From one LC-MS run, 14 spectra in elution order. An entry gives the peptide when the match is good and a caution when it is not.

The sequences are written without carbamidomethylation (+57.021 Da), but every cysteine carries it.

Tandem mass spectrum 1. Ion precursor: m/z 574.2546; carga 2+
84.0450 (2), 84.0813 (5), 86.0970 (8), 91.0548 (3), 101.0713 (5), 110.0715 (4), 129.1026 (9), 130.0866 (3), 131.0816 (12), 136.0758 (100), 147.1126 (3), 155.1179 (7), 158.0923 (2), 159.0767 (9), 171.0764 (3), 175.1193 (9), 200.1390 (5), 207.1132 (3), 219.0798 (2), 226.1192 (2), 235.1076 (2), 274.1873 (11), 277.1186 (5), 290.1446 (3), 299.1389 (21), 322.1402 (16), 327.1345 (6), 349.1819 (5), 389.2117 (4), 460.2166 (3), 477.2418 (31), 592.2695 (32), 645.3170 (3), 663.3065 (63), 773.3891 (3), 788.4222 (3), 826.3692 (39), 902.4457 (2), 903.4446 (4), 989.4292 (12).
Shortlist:
1. SAYYAN[+0.9840]QSSR (very strong, 99%)
From protein: Outer membrane protein beta-barrel domain-containing protein (PBR_0546, D8DZT1) | Species: Segatella baroniae
Matched peaks: Imm-Q-NH3 at 84.0450, Imm-Q at 101.0713, a2 at 131.0816, Imm-Y at 136.0758, y1-NH3 at 158.0923, b2 at 159.0767, y1 at 175.1193, internal-AY-CO at 207.1132, internal-AY at 235.1076, internal-YY-CO at 299.1389, b3 at 322.1402, internal-YY at 327.1345, y3 at 349.1819, y4-NH3 at 460.2166, y4 at 477.2418, y5 at 592.2695, y6 at 663.3065, y7 at 826.3692, y8 at 989.4292

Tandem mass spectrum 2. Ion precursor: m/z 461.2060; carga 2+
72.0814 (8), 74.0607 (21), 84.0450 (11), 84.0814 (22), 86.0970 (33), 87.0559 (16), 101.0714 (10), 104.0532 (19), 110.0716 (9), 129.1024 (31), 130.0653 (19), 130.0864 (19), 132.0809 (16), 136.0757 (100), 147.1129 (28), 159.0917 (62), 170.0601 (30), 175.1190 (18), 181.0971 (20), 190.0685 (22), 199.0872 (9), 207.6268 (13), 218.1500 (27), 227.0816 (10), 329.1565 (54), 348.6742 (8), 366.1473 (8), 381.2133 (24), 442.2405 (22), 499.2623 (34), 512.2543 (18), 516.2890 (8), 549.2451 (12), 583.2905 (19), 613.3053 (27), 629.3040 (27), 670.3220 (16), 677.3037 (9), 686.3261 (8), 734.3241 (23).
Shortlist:
1. WGQMNER as its M+1 isotope (strong, 90%)
From protein: Putative TonB-dependent outer membrane receptor protein (PBR_1092, D8E003) | Species: Segatella baroniae
Matched peaks: Imm-E-H2O at 84.0450, Imm-N at 87.0559, Imm-Q at 101.0714, Imm-M at 104.0532, Imm-W at 159.0917, y1 at 175.1190, y4 at 549.2451, y5 at 677.3037, y6 at 734.3241

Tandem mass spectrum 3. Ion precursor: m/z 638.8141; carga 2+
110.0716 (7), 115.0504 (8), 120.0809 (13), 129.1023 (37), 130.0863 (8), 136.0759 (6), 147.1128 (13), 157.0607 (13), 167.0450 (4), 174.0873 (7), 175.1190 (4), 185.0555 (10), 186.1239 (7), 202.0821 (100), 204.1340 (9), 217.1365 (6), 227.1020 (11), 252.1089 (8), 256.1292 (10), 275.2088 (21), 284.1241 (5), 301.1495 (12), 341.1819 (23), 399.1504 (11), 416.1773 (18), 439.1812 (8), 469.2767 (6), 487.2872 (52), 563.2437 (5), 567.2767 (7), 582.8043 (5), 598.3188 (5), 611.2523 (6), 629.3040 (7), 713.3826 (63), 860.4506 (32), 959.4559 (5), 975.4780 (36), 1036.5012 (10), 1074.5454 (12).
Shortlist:
1. SNVDFPEPDKK as its M+1 isotope (very strong, 99%)
From protein: Beta-galactosidase (PBR_1223, D8DV23) | Species: Segatella baroniae
Matched peaks: Imm-F at 120.0809, y1-H2O at 129.1023, y1-NH3 at 130.0863, y1 at 147.1128, a2 at 174.0873, b2-NH3 at 185.0555, b2 at 202.0821, internal-PE at 227.1020, y2 at 275.2088, b3-NH3 at 284.1241, b3 at 301.1495, internal-PDK at 341.1819, b4-NH3 at 399.1504, b4 at 416.1773, internal-PEPD at 439.1812, y4-H2O at 469.2767, y4 at 487.2872, b5 at 563.2437, internal-PEPDK at 567.2767, y5-H2O at 598.3188, precursor-H2O^2+ at 629.3040, y6 at 713.3826, y7 at 860.4506, y8 at 975.4780, y9 at 1074.5454

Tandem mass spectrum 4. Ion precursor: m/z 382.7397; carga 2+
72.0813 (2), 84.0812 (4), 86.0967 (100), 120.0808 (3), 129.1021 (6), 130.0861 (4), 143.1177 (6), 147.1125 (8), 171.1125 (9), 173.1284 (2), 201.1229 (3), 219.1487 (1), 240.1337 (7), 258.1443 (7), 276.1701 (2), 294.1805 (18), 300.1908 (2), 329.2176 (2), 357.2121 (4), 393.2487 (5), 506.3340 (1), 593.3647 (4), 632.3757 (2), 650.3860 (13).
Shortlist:
1. LGSLVFK as its M+1 isotope (very strong, 99%)
From protein: Uncharacterized protein (PBR_1968, D8DWD8) | Species: Segatella baroniae
Matched peaks: Imm-V at 72.0813, Imm-K-NH3 at 84.0812, Imm-L/I at 86.0967, Imm-F at 120.0808, y1-H2O at 129.1021, y1-NH3 at 130.0861, a2 at 143.1177, y1 at 147.1125, b2 at 171.1125, internal-SL-CO at 173.1284, internal-SL at 201.1229, b3-H2O at 240.1337, b3 at 258.1443, y2-H2O at 276.1701, y2 at 294.1805, internal-SLV at 300.1908, internal-GSLV at 357.2121, y3 at 393.2487, y4 at 506.3340, y5 at 593.3647, y6-H2O at 632.3757, y6 at 650.3860

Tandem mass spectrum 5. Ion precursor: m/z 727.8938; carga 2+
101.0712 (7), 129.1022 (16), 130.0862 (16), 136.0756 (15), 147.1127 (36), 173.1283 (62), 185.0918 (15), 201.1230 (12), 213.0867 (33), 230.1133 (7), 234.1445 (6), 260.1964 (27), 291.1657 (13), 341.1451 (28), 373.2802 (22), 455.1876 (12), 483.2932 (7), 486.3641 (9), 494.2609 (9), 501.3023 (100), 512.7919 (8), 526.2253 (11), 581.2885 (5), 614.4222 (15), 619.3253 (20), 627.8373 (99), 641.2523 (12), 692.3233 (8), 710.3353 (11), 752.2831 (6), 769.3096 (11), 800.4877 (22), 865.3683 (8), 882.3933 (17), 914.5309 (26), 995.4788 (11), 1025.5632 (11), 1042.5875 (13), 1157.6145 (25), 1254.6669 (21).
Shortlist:
1. SLPDQNADQILIK (very strong, 99%)
From protein: Uncharacterized protein (PBR_0434, D8DUF4) | Species: Segatella baroniae
Matched peaks: Imm-Q at 101.0712, y1-H2O at 129.1022, y1-NH3 at 130.0862, y1 at 147.1127, a2 at 173.1283, internal-PD-CO at 185.0918, b2 at 201.1230, internal-PD at 213.0867, y2 at 260.1964, internal-PDQ at 341.1451, y3 at 373.2802, internal-PDQN at 455.1876, y4 at 486.3641, y9-H2O^2+ at 512.7919, internal-PDQNA at 526.2253, y5 at 614.4222, y11-NH3^2+ at 619.3253, y11^2+ at 627.8373, internal-PDQNAD at 641.2523, y7 at 800.4877, y8 at 914.5309, y9-NH3 at 1025.5632, y9 at 1042.5875, y10 at 1157.6145, y11 at 1254.6669

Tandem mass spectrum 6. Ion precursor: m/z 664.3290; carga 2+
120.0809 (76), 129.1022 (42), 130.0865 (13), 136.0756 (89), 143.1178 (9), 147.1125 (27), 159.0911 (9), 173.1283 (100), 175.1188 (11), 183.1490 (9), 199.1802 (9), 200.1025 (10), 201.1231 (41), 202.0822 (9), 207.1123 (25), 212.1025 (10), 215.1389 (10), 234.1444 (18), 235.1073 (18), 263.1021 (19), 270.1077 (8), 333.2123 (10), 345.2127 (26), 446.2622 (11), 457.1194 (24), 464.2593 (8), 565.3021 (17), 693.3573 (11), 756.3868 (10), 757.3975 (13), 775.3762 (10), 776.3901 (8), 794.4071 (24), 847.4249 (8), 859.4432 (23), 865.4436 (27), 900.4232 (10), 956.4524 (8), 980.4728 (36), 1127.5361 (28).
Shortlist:
1. SLFDATQTMVSK (very strong, 99%)
From protein: Glyceraldehyde-3-phosphate dehydrogenase (gap, D8DZJ1) | Species: Segatella baroniae
Matched peaks: Imm-F at 120.0809, y1-H2O at 129.1022, y1-NH3 at 130.0865, y1 at 147.1125, a2 at 173.1283, b2 at 201.1231, y2 at 234.1444, internal-FD-CO at 235.1073, internal-FD at 263.1021, y3 at 333.2123, y5 at 565.3021, y6 at 693.3573, y7-H2O at 776.3901, y7 at 794.4071, y8-H2O at 847.4249, y8 at 865.4436, y9 at 980.4728, y10 at 1127.5361

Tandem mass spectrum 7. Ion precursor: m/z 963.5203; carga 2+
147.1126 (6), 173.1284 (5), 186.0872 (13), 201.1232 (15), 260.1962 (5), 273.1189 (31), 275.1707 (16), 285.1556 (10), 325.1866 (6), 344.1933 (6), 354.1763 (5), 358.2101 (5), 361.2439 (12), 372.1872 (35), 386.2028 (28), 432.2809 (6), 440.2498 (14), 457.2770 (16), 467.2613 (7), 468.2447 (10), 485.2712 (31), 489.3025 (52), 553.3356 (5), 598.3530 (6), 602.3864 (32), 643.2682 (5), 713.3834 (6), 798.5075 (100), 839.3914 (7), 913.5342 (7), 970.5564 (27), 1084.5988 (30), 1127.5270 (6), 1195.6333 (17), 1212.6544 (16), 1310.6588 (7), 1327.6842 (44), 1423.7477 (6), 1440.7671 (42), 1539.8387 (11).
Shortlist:
1. ISGQVLDQNGDPVIGATIK as its M+1 isotope (very strong, 99%)
From protein: Outer membrane protein (PBR_0516, D8DT22) | Species: Segatella baroniae
Matched peaks: y1 at 147.1126, a2 at 173.1284, internal-GQ at 186.0872, b2 at 201.1232, y2 at 260.1962, internal-SGQ at 273.1189, internal-GQV at 285.1556, a4 at 358.2101, y3 at 361.2439, internal-SGQV at 372.1872, b4 at 386.2028, y4 at 432.2809, a5 at 457.2770, b5-H2O at 467.2613, b5-NH3 at 468.2447, b5 at 485.2712, y5 at 489.3025, b6 at 598.3530, y6 at 602.3864, b7 at 713.3834, y8 at 798.5075, y9 at 913.5342, y10 at 970.5564, y11 at 1084.5988, b11 at 1127.5270, y12-NH3 at 1195.6333, y12 at 1212.6544, y13-NH3 at 1310.6588, y13 at 1327.6842, y14-NH3 at 1423.7477, y14 at 1440.7671, y15 at 1539.8387

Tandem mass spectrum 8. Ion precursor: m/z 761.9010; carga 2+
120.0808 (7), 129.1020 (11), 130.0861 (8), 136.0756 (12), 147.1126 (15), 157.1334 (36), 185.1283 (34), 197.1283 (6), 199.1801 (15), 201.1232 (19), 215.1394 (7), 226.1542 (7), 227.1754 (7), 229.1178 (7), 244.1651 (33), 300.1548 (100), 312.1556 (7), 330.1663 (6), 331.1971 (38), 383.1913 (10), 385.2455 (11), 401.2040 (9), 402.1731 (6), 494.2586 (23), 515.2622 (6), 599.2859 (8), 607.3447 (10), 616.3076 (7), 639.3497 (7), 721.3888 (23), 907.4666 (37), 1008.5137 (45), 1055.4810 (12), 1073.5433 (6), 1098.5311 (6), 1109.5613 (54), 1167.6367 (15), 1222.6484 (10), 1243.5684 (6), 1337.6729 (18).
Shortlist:
1. LADLTTWNIYSPK as its M+1 isotope (very strong, 99%)
From protein: Six-hairpin glycosidase (PBR_1230, D8DV30) | Species: Segatella baroniae
Matched peaks: y1-H2O at 129.1020, y1-NH3 at 130.0861, Imm-Y at 136.0756, y1 at 147.1126, a2 at 157.1334, b2 at 185.1283, internal-LT-H2O at 197.1283, internal-DL-CO at 201.1232, internal-LT at 215.1394, y2-H2O at 226.1542, internal-DL at 229.1178, y2 at 244.1651, b3 at 300.1548, internal-DLT-H2O at 312.1556, internal-DLT at 330.1663, y3 at 331.1971, internal-ADLT at 401.2040, y4 at 494.2586, internal-TWNI at 515.2622, y5 at 607.3447, y6 at 721.3888, y7 at 907.4666, y8 at 1008.5137, y9 at 1109.5613, y10 at 1222.6484, y11 at 1337.6729

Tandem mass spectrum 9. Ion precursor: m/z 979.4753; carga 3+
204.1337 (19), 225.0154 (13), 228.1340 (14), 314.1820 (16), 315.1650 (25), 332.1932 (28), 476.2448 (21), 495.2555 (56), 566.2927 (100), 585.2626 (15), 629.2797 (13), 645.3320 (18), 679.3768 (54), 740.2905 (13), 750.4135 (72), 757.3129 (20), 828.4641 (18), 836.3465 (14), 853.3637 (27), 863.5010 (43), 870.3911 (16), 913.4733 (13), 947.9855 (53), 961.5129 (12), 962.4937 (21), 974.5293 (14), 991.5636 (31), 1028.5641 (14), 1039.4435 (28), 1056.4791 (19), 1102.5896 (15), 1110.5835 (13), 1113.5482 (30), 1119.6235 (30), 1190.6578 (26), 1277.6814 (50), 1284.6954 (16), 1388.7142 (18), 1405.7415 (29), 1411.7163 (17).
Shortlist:
1. LNNNEGDLWNSSSVQSAQQLAIAYQGK as its M+1 isotope (strong, 95%)
From protein: alpha-L-rhamnosidase (PBR_1225, D8DV25) | Species: Segatella baroniae
Matched peaks: y2 at 204.1337, b2 at 228.1340, a3 at 314.1820, y3-NH3 at 315.1650, y3 at 332.1932, y4 at 495.2555, y5 at 566.2927, b5 at 585.2626, y6 at 679.3768, b7-NH3 at 740.2905, y7 at 750.4135, b7 at 757.3129, b8-NH3 at 853.3637, y8 at 863.5010, b8 at 870.3911, y9-NH3 at 974.5293, y9 at 991.5636, b9-NH3 at 1039.4435, b9 at 1056.4791, y10-NH3 at 1102.5896, y10 at 1119.6235, y11 at 1190.6578, y12 at 1277.6814, y13-NH3 at 1388.7142, y13 at 1405.7415

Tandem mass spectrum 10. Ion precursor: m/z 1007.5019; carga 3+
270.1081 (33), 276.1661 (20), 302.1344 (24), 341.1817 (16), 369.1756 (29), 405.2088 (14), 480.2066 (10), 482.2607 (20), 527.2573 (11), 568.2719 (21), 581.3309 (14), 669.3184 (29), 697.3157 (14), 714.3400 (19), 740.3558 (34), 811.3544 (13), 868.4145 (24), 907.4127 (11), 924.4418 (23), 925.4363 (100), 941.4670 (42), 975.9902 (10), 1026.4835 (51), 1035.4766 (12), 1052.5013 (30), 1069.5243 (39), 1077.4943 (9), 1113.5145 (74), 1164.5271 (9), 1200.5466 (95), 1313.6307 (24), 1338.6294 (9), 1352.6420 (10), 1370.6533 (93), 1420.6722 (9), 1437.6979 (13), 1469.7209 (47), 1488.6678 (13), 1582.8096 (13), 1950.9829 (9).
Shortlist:
1. SDVINNANIQPGDVIVGLSSTGQATYETR as its M+1 isotope (very strong, 99%)
From protein: Phosphoribosylformylglycinamidine cyclo-ligase (purM, D8DWU8) | Species: Segatella baroniae
Matched peaks: internal-PGD at 270.1081, y2 at 276.1661, b3 at 302.1344, internal-PGDV at 369.1756, y3 at 405.2088, internal-PGDVI at 482.2607, y4 at 568.2719, internal-PGDVIV at 581.3309, y5 at 669.3184, b7-NH3 at 697.3157, b7 at 714.3400, y6 at 740.3558, b8-NH3 at 811.3544, y7 at 868.4145, b9-NH3 at 924.4418, y8 at 925.4363, b9 at 941.4670, y19^2+ at 975.9902, y9 at 1026.4835, b10-NH3 at 1052.5013, b10 at 1069.5243, y10 at 1113.5145, y11 at 1200.5466, y12 at 1313.6307, b13 at 1338.6294, y13-H2O at 1352.6420, y13 at 1370.6533, b14-NH3 at 1420.6722, b14 at 1437.6979, y14 at 1469.7209, y15 at 1582.8096, y19 at 1950.9829

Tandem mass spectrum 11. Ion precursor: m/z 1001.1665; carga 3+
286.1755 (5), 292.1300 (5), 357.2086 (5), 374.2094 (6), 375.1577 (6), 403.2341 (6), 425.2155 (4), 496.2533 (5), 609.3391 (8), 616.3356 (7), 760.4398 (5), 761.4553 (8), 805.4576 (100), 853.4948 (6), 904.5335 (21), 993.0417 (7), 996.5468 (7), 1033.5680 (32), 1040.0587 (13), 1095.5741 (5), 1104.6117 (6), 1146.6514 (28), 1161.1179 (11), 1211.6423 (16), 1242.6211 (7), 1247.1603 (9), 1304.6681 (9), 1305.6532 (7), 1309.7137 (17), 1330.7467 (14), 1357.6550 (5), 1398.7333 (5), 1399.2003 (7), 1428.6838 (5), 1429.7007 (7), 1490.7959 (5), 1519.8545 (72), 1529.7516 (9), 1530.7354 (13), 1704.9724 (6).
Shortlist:
1. GFSTDATNQSSAEGKPLYLEVPVLASYR as its M+1 isotope (very strong, 99%)
From protein: Uncharacterized protein (PBR_0884, D8DW23) | Species: Segatella baroniae
Matched peaks: b3 at 292.1300, internal-PLY at 374.2094, y7^2+ at 403.2341, y3 at 425.2155, y4 at 496.2533, y5 at 609.3391, internal-PLYLE at 616.3356, y13^2+ at 760.4398, y7 at 805.4576, y8 at 904.5335, y18^2+ at 996.5468, y9 at 1033.5680, y19^2+ at 1040.0587, y20-NH3^2+ at 1095.5741, y10 at 1146.6514, y21^2+ at 1161.1179, y22^2+ at 1211.6423, y23^2+ at 1247.1603, y24^2+ at 1304.6681, y11 at 1309.7137, y26^2+ at 1398.7333, y13 at 1519.8545, y15 at 1704.9724

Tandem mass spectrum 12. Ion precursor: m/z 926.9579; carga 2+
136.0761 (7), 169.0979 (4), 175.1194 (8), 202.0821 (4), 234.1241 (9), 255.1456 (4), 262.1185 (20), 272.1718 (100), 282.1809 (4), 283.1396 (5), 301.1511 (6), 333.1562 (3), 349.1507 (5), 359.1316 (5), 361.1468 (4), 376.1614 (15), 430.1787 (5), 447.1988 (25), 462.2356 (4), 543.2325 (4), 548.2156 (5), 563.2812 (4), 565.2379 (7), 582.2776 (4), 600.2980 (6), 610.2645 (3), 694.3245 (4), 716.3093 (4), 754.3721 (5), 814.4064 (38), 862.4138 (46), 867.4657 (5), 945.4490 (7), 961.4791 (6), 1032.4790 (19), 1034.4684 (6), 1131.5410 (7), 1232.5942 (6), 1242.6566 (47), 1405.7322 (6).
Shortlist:
1. NFNAYPALVPAMTWEK as its M+1 isotope (very strong, 99%)
From protein: YngK protein (yngK, D8DY62) | Species: Segatella baroniae
Matched peaks: Imm-Y at 136.0761, internal-PA at 169.0979, a2 at 234.1241, b2 at 262.1185, internal-PAL at 282.1809, internal-FNA at 333.1562, internal-NAY at 349.1507, b3-NH3 at 359.1316, b3 at 376.1614, b4 at 447.1988, y3 at 462.2356, internal-MTWE at 548.2156, y4 at 563.2812, b5 at 610.2645, y5 at 694.3245, internal-PAMTWE at 716.3093, y7 at 862.4138, y8 at 961.4791, y11 at 1242.6566, y12 at 1405.7322

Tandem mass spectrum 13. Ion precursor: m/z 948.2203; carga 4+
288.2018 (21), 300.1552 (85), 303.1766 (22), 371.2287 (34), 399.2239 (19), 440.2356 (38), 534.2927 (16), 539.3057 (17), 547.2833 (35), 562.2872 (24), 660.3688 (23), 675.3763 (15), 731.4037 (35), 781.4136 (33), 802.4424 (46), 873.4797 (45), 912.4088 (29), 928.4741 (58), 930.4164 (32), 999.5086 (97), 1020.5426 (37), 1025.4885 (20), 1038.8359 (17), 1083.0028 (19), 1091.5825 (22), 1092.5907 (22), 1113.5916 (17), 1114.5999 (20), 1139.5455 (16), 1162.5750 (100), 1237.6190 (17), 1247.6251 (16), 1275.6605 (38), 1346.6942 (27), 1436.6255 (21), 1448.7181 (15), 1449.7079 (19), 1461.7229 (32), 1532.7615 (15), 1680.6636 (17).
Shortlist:
1. LADVYLVNAEAHTLLDGGSTTNADALYAFNQVHQR as its M+2 isotope (weak, 60%)
2. LADVYLVN[+0.9840]AEAHTLLDGGSTTNADALYAFNQVHQR as its M+1 isotope (very weak, 35%)
From protein: Putative lipoprotein (PBR_0364, D8DY15) | Species: Segatella baroniae
Matched peaks for the first candidate: b3 at 300.1552, y2 at 303.1766, a4 at 371.2287, b4 at 399.2239, y3 at 440.2356, a5 at 534.2927, y4 at 539.3057, b5 at 562.2872, b6 at 675.3763, y6 at 781.4136, y7 at 928.4741, y8 at 999.5086, y19^2+ at 1025.4885, y20^2+ at 1083.0028, y21^2+ at 1139.5455, y9 at 1162.5750, y10 at 1275.6605, y11 at 1346.6942, y12 at 1461.7229, y13 at 1532.7615

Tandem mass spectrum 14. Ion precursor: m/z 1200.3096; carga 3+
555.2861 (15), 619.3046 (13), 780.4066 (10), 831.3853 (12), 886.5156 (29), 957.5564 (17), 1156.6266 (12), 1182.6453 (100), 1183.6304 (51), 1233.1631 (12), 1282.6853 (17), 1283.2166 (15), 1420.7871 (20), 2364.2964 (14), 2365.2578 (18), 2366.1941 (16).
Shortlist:
1. VVFTGDVESVTVPGTLGEFEILVNHAPIISSLEK as its M+2 isotope (weak, 60%)
Matched peaks: b6 at 619.3046, y8 at 886.5156, y9 at 957.5564, y22^2+ at 1182.6453, y24^2+ at 1282.6853, y13 at 1420.7871, y22 at 2364.2964

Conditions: The sample was prepared from Segatella baroniae B14. Recorded for this sample: strain: B14; material: cells; medium: M2-B. The proteins underwent trypsin digestion. Instrument: Q Exactive HF (fragmentation by HCD).